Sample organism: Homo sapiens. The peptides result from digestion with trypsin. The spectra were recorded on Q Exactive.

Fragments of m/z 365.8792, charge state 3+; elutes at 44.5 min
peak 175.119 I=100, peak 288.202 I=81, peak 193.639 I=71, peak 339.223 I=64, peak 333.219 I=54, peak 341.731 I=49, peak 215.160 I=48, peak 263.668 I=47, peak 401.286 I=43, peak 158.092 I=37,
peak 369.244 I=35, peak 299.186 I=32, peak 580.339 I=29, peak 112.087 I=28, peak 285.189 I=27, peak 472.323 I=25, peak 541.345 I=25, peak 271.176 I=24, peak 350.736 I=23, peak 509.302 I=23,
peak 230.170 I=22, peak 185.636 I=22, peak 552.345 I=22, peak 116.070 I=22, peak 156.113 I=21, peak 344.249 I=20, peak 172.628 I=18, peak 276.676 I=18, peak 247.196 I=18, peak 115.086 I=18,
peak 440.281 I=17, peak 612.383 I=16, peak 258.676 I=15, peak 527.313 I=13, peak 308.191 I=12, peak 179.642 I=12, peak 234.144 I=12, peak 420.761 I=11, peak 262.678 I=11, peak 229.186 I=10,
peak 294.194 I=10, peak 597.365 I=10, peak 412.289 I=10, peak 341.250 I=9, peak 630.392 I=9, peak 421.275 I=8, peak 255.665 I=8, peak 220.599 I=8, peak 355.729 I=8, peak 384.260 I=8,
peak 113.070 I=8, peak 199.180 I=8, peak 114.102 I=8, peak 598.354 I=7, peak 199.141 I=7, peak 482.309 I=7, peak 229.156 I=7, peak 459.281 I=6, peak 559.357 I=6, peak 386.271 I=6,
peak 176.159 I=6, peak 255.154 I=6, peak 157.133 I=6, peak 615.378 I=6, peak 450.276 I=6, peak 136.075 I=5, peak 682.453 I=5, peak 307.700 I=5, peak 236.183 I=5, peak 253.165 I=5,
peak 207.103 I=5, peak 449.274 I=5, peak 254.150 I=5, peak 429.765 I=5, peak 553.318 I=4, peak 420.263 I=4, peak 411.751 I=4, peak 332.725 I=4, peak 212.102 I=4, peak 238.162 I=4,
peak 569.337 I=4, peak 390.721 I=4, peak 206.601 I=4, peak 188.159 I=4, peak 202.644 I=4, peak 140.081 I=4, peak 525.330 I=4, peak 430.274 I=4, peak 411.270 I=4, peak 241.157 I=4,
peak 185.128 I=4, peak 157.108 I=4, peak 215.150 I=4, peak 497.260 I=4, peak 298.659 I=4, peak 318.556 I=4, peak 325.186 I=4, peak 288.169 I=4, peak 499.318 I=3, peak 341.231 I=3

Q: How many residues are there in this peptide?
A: 7 amino acid residues.

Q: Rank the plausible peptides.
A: (+229.16)-RAS(+79.97)AILR (0.99)

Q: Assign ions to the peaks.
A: 175.12 = y(1), 288.20 = y(2), 401.29 = y(3), 472.32 = y(4), 386.27 = b(1), 193.64 = b(1)²⁺, 229.16 = b(2)²⁺, 157.11 = y(1)-H2O, 158.09 = y(1)-NH3, 271.18 = y(2)-NH3, 384.26 = y(3)-NH3, 541.35 = y(5)-H3PO4, 612.38 = y(6)-H3PO4, 440.28 = b(2)-NH3, 263.67 = b(3)-H3PO4²⁺, 597.37 = b(4)-H3PO4, 299.19 = b(4)-H3PO4²⁺, 355.73 = b(5)-H3PO4²⁺, 333.22 = prec-H3PO4³⁺, 157.13 = internal-AI-CO, 185.13 = internal-AI, 112.09 = Imm-R-NH3, 230.17 = tag ion

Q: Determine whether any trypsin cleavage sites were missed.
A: 1, namely after R1.

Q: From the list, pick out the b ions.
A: b1 and b2.